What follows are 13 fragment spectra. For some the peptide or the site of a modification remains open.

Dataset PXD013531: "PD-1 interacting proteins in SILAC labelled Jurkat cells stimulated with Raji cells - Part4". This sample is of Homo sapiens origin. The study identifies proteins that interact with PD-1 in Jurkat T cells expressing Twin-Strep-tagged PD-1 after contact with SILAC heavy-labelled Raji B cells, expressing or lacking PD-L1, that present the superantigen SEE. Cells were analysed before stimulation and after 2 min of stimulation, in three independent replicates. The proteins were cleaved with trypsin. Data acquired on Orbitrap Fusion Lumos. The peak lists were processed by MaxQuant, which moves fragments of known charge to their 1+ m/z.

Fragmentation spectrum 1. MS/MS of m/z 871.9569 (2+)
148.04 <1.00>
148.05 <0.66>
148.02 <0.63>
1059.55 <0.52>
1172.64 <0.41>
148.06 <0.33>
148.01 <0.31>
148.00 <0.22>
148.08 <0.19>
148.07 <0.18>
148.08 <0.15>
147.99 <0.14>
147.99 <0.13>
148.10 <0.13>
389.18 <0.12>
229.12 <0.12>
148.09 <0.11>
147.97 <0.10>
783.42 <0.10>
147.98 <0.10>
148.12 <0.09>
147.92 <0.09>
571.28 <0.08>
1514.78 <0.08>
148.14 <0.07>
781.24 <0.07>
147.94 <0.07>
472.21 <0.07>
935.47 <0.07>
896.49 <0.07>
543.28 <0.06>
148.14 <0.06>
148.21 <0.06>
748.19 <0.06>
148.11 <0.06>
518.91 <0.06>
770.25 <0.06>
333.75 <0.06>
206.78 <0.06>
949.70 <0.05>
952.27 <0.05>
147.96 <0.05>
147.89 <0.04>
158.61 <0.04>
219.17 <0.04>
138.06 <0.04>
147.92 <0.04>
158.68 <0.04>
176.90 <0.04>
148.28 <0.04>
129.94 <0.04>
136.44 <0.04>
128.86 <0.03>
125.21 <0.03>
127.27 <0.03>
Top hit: VEAGDVIYIEANSGAVK(+8) [0.85]
Calculated monoisotopic mass: 1741.8978 Da
Matched intensity: 20%
Peak annotations: b2+ = 229.12, b5+ = 472.21, a6+ = 543.28, b6+ = 571.28, y8+ = 783.42, y9+ = 896.49, y10+ = 1059.55, y11+ = 1172.64, y15+ = 1514.78

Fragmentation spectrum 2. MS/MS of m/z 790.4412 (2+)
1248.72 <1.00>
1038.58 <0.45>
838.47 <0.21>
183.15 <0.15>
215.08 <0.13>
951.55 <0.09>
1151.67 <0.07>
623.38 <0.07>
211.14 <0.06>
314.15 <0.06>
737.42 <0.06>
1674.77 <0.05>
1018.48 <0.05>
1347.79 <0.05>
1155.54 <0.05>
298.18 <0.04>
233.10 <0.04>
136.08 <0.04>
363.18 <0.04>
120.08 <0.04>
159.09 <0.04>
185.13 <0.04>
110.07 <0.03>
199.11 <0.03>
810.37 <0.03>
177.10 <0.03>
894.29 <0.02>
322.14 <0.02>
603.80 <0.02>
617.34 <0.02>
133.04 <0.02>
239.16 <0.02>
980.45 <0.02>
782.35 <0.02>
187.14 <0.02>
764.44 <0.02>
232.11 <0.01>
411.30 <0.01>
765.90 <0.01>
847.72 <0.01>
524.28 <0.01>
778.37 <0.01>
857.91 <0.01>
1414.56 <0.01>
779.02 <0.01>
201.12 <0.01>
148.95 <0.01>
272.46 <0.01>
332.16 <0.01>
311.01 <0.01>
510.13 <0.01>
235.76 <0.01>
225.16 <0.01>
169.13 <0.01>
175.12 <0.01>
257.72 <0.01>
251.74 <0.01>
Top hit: MTVPISITNPDLLR(+10) [0.99]
Calculated monoisotopic mass: 1578.8679 Da
Matched intensity: 76%
Peak annotations: internal PI-CO = 183.15, y1+ = 185.13, internal TV = 201.12, internal PI = 211.14, b2-H2O+ = 215.08, b2+ = 233.10, internal TVP = 298.18, b3-H2O+ = 314.15, b3+ = 332.16, y3+ = 411.30, y5+ = 623.38, y6+ = 737.42, y7+ = 838.47, y8+ = 951.55, y9+ = 1038.58, y10+ = 1151.67, y11+ = 1248.72, y12+ = 1347.79

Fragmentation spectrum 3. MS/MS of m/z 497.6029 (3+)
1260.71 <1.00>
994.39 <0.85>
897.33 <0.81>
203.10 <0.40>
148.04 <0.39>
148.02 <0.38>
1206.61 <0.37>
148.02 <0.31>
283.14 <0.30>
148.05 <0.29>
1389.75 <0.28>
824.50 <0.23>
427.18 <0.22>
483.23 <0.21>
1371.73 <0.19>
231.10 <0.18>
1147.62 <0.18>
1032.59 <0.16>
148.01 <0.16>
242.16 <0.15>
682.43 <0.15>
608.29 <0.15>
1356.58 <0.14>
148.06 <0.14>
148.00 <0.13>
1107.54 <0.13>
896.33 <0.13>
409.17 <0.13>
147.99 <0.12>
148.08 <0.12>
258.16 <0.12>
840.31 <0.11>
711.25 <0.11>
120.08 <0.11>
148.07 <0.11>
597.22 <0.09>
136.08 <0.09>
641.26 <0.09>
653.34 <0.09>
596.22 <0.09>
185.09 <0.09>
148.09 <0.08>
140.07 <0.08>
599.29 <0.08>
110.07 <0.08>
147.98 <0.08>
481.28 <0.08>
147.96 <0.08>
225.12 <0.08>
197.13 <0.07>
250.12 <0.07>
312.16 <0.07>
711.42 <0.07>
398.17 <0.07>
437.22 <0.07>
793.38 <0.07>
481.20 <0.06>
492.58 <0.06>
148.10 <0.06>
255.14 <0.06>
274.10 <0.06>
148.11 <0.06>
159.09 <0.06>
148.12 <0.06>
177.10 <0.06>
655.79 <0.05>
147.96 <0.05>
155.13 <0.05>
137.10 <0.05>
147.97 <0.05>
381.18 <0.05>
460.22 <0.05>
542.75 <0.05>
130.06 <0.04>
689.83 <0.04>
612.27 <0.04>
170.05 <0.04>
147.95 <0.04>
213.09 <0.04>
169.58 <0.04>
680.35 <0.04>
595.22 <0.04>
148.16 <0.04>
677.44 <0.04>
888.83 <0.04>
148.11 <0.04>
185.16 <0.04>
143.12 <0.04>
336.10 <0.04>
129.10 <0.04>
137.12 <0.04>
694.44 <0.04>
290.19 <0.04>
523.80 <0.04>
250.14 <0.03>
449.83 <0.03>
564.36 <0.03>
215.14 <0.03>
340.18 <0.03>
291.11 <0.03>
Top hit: TELDAHLENLLSK(+8) [0.99]
Calculated monoisotopic mass: 1489.7868 Da
Matched intensity: 26%
Peak annotations: imm. H = 110.07, y1-H2O+ = 137.12, y1+ = 155.13, a2+ = 203.10, b2-H2O+ = 213.09, b2+ = 231.10, y2+ = 242.16, internal LDAH = 437.22, y8++ = 481.28, y5-H2O+ = 564.36, y6+ = 711.42, y7+ = 824.50, y9+ = 1032.59, y10+ = 1147.62, y11+ = 1260.71, y12-H2O+ = 1371.73, y12+ = 1389.75

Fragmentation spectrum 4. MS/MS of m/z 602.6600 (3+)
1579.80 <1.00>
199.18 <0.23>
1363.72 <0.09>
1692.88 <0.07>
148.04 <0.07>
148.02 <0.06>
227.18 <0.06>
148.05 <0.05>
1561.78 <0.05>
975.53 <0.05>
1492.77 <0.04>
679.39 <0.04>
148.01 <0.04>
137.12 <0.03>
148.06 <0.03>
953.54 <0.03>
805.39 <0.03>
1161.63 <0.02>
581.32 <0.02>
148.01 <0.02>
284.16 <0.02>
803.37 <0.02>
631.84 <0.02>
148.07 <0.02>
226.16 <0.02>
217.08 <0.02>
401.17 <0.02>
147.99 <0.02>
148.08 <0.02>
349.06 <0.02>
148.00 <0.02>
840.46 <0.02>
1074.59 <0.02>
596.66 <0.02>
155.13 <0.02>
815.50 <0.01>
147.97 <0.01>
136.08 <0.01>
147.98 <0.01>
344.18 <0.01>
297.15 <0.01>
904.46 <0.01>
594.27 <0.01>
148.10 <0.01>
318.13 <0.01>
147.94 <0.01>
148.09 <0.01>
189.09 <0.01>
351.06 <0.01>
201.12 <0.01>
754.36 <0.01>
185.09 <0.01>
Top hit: LISETTSVC(cam)K(+8)PEQVAK(+8) [0.99]
Calculated monoisotopic mass: 1804.9575 Da
Matched intensity: 75%
Peak annotations: y1-H2O+ = 137.12, y1+ = 155.13, internal TS = 189.09, a2+ = 199.18, internal IS = 201.12, internal SE = 217.08, y2+ = 226.16, b2+ = 227.18, internal C(cam)K(+8) = 297.15, internal SET = 318.13, y10++ = 581.32, precursor-H2O+++ = 596.66, y11++ = 631.84, y6+ = 679.39, y7+ = 815.50, y8+ = 975.53, y9+ = 1074.59, y10+ = 1161.63, y12+ = 1363.72, y13+ = 1492.77, y14-H2O+ = 1561.78, y14+ = 1579.80, y15+ = 1692.88

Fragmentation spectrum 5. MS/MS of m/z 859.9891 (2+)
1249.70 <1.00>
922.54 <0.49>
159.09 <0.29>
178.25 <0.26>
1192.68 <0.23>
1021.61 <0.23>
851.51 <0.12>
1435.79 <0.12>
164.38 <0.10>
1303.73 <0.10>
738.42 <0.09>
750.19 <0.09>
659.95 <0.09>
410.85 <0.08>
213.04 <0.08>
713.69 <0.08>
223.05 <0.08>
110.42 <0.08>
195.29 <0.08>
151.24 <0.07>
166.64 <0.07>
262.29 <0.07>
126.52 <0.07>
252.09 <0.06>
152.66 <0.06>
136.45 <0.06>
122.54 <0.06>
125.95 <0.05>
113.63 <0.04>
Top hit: LGIWGGNVALDNLQIK(+8) [0.90]
Calculated monoisotopic mass: 1717.9607 Da
Matched intensity: 60%
Peak annotations: imm. W = 159.09, y6+ = 738.42, y7+ = 851.51, y8+ = 922.54, y9+ = 1021.61, y11+ = 1192.68, y12+ = 1249.70, y13+ = 1435.79

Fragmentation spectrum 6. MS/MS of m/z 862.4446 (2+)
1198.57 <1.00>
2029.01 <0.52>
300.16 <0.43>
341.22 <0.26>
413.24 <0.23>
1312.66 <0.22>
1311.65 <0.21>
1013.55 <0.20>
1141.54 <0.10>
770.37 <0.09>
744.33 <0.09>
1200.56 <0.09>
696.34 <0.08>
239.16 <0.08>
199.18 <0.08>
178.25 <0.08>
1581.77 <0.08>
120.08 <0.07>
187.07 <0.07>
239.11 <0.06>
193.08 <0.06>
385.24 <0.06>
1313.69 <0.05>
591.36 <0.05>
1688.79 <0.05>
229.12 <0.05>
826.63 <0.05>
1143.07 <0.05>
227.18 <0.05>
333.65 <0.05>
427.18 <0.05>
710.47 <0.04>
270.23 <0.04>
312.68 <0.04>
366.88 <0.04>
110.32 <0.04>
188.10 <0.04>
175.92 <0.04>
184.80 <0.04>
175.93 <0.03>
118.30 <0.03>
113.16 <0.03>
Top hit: GEILIGGQSVTMGYYK(+8) [0.90]
Calculated monoisotopic mass: 1722.8742 Da
Matched intensity: 56%
Peak annotations: b2+ = 187.07, internal IL-CO = 199.18, internal IL = 227.18, b3+ = 300.16, internal LIGG = 341.22, a4+ = 385.24, b4+ = 413.24, y6+ = 770.37, y10+ = 1141.54, y11+ = 1198.57, y12+ = 1311.65, y12+ isotope = 1312.66

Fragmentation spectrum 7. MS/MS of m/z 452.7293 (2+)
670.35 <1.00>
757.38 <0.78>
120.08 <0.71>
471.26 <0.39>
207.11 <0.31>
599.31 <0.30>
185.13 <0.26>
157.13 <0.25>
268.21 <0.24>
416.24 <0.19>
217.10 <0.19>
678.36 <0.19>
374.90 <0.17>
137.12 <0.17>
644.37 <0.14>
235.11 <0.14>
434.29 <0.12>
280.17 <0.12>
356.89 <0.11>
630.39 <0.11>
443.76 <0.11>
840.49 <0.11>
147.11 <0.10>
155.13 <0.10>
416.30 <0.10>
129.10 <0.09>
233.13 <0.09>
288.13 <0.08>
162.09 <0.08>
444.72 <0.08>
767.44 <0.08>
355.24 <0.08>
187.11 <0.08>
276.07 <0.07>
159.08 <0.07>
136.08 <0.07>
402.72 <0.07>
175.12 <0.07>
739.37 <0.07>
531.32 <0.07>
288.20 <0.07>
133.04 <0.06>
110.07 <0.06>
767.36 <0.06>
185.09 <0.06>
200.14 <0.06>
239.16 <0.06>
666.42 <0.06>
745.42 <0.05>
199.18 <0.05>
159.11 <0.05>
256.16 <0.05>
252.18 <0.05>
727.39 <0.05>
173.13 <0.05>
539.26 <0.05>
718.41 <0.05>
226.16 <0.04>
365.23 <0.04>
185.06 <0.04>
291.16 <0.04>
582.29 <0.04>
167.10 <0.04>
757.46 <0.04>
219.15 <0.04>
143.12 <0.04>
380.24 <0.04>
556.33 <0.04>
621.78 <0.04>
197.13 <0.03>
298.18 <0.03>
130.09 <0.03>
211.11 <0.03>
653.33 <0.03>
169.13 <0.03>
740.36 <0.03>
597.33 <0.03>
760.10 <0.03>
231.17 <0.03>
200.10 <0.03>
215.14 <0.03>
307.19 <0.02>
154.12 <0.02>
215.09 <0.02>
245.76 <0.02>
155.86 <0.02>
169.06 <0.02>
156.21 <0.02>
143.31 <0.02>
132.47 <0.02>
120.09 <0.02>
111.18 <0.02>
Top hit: FSAQSQAR(+10) [0.99]
Calculated monoisotopic mass: 903.4438 Da
Matched intensity: 47%
Peak annotations: imm. F = 120.08, internal SA = 159.08, y1+ = 185.13, internal AQ = 200.10, a2+ = 207.11, b2-H2O+ = 217.10, b2+ = 235.11, y2+ = 256.16, b3-H2O+ = 288.13, y5-H2O++ = 291.16, y4+ = 471.26, y5-NH3+ = 582.29, y5+ = 599.31, y6-NH3+ = 653.33, y6+ = 670.35, y7-H2O+ = 739.37, y7-NH3+ = 740.36, y7+ = 757.38

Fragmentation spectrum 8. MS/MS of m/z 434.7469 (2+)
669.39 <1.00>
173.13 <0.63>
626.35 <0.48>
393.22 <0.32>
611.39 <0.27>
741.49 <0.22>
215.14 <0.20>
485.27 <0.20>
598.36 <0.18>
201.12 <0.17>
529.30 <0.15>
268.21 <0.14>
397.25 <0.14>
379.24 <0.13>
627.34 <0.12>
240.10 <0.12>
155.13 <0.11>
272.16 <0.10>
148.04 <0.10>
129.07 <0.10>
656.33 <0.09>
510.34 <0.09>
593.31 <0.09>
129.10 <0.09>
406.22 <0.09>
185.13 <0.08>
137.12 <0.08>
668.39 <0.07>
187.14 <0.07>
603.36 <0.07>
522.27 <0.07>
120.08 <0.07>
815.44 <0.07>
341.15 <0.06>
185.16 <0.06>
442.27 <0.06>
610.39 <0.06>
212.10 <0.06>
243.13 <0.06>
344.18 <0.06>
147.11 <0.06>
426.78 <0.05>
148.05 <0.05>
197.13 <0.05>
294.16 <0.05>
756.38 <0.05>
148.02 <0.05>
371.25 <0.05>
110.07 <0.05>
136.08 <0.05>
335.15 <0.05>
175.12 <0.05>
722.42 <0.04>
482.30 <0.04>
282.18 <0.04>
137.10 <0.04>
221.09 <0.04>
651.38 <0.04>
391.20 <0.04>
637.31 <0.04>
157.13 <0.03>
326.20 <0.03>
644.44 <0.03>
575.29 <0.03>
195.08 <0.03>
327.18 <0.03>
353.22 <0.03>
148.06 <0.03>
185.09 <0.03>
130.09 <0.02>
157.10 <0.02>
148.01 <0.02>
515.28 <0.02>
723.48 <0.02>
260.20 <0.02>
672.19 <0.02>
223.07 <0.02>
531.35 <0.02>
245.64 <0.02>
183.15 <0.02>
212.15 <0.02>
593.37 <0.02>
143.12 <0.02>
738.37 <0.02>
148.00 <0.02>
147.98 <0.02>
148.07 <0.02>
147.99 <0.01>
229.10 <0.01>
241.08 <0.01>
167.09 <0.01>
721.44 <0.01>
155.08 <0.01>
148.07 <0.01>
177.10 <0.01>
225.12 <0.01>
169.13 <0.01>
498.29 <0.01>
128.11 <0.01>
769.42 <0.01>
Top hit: ELQETLK(+8) [0.40]
Peak annotations: y1-H2O+ = 137.12, y1+ = 155.13, a2+ = 215.14, b2-H2O+ = 225.12, b2+ = 243.13, y2+ = 268.21, y6-H2O+ = 721.44, y6-NH3+ = 722.42

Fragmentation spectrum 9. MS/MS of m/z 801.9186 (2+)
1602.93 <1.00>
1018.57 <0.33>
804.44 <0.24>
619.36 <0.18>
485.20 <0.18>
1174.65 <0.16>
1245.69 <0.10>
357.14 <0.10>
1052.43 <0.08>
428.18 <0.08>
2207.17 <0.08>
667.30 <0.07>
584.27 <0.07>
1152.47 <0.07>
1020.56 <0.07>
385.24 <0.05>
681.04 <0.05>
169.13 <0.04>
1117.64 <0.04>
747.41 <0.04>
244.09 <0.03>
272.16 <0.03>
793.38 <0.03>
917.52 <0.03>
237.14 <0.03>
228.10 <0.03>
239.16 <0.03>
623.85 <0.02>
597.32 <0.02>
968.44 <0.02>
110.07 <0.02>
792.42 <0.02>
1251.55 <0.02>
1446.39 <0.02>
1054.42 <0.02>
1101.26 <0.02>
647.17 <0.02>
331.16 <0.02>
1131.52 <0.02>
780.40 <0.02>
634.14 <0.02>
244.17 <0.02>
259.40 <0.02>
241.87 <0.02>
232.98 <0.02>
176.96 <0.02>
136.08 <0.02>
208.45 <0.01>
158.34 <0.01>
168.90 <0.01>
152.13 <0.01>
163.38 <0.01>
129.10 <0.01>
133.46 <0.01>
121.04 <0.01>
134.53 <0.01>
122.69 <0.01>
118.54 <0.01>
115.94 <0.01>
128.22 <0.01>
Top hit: no reliable match

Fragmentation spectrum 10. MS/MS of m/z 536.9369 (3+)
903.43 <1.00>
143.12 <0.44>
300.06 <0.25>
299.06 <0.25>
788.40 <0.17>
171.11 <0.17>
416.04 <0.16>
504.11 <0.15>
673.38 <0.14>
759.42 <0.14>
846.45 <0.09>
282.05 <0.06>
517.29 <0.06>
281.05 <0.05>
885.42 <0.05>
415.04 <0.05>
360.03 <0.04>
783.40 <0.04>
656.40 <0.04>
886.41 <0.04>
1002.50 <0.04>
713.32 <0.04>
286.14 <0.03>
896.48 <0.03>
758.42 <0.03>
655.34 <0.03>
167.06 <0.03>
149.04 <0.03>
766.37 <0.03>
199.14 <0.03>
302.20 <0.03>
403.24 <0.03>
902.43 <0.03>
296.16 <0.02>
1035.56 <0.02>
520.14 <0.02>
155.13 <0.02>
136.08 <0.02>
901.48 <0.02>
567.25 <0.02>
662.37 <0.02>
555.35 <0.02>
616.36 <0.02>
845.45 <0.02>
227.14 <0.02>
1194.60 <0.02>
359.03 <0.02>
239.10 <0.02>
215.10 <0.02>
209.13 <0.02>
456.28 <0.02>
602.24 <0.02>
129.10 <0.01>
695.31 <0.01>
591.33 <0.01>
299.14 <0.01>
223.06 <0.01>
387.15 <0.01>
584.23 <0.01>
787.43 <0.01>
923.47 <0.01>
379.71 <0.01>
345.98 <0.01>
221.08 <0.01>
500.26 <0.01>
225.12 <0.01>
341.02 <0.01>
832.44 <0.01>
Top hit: AHTSSTQLQEELEK(+8) [0.75]
Peak annotations: y1+ = 155.13, b6-H2O+ = 567.25, y5+ = 655.34, b7-H2O+ = 695.31, b7+ = 713.32, y6-NH3+ = 766.37, y6+ = 783.40, y7+ = 896.48, y10-H2O+ = 1194.60

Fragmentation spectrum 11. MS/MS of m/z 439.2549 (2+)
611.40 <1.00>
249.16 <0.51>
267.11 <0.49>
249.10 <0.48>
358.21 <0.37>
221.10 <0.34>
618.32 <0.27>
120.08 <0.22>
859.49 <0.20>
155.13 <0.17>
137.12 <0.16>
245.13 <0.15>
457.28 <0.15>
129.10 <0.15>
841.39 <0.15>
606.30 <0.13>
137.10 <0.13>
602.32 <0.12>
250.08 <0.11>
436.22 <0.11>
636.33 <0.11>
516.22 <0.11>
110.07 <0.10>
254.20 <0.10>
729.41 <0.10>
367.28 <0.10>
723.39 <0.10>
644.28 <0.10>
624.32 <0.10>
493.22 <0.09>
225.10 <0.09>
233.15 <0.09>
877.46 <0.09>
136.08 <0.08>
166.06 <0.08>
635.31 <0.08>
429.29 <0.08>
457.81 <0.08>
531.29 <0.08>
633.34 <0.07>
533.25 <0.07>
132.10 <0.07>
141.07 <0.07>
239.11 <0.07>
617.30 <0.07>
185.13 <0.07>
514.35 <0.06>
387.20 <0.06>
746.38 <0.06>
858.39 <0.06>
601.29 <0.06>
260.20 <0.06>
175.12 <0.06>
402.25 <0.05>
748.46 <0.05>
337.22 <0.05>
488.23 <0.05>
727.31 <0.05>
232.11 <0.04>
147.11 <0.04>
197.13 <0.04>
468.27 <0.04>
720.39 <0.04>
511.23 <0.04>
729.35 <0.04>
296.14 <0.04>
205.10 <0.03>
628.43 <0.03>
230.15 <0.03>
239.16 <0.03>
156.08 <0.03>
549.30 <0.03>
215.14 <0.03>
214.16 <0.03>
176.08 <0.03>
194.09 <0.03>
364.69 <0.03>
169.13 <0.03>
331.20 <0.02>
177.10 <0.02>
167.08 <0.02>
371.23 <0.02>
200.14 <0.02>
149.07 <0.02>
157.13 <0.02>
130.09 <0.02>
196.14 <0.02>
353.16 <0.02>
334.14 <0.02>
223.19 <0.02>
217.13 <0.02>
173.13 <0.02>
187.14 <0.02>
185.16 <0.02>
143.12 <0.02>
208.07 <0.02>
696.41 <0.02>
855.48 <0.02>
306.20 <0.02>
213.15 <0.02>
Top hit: EHPFLVK(+8) [0.99]
Calculated monoisotopic mass: 876.4949 Da
Matched intensity: 41%
Peak annotations: imm. H = 110.07, imm. F = 120.08, y1-H2O+ = 137.12, y1+ = 155.13, a2+ = 239.11, b2-H2O+ = 249.10, y2+ = 254.20, b2+ = 267.11, y5++ = 306.20, internal PFL = 358.21, y3+ = 367.28, internal PFLV = 457.28, b4-H2O+ = 493.22, b4+ = 511.23, y4+ = 514.35, b5-H2O+ = 606.30, y5+ = 611.40, b5+ = 624.32, y6+ = 748.46

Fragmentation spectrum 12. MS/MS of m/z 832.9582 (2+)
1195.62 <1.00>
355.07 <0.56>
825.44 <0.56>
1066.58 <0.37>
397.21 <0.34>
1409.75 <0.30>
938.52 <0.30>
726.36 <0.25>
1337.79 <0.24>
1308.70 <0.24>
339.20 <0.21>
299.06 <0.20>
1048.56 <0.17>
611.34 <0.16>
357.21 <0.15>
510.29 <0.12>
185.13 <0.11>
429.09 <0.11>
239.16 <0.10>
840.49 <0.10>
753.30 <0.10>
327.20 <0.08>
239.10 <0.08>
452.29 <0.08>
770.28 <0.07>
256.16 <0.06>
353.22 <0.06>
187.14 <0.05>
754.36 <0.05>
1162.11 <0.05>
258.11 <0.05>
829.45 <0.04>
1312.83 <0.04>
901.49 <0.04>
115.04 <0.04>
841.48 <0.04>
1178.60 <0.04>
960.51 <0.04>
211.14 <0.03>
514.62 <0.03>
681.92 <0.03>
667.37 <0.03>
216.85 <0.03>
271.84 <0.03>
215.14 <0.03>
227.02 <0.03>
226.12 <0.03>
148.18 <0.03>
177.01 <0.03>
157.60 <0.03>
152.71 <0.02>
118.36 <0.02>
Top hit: GVVTIEQIVDTLPDR(+10) [0.99]
Calculated monoisotopic mass: 1663.9020 Da
Matched intensity: 67%
Peak annotations: y1+ = 185.13, internal TI-CO = 187.14, internal LP = 211.14, internal TI = 215.14, b3+ = 256.16, internal EQ = 258.11, b4-H2O+ = 339.20, b4+ = 357.21, y3+ = 397.21, b5-H2O+ = 452.29, y4+ = 510.29, y5+ = 611.34, y6+ = 726.36, y7+ = 825.44, b8+ = 840.49, y8+ = 938.52, y9-H2O+ = 1048.56, y9+ = 1066.58, y10+ = 1195.62, y11+ = 1308.70, y12+ = 1409.75

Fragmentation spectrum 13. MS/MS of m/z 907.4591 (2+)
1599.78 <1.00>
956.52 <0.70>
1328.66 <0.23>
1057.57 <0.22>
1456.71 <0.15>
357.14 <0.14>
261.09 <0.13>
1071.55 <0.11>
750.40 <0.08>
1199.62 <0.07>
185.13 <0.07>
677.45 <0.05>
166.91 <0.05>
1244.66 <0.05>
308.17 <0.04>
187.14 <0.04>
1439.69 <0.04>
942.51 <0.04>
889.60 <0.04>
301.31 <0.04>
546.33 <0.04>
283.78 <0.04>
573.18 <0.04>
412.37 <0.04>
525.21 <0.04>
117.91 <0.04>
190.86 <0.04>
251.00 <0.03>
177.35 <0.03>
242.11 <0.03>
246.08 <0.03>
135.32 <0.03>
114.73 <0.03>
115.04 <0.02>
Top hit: TLPGSDWTPNAQFITR(+10) [0.90]
Calculated monoisotopic mass: 1812.9034 Da
Matched intensity: 59%
Peak annotations: y1+ = 185.13, a2+ = 187.14, internal PGS = 242.11, internal PGSD = 357.14, y4+ = 546.33, y8+ = 956.52, y9+ = 1057.57, y14+ = 1599.78